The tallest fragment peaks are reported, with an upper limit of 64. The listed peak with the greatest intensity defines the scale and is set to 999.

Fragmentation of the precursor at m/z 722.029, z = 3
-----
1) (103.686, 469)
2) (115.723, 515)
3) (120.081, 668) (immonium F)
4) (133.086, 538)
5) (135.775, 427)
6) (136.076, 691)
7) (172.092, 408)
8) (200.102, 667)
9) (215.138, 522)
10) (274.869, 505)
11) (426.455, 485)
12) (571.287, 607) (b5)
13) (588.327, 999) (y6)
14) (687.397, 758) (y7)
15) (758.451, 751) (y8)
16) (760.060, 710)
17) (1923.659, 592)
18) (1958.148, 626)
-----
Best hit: [-17.0265]-QLAQFC[+57.0215]SITTC[+57.0215]LAVGGLDVK 0.60
Observed mass: 2163.065 Da

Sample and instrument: The sample material stems from Mus musculus. The sample: strain: E14 embryonic stem cells; material: nuclear extract; genotype: endogenous N-terminal FLAG-HA-tagged Kat6b; treatment: FLAG affinity purification, bait KAT6B; extract: anti-FLAG pull-down eluate, in-gel trypsin digest. Proteins were proteolysed with trypsin. How were the spectra acquired? On Orbitrap Fusion Lumos, using HCD.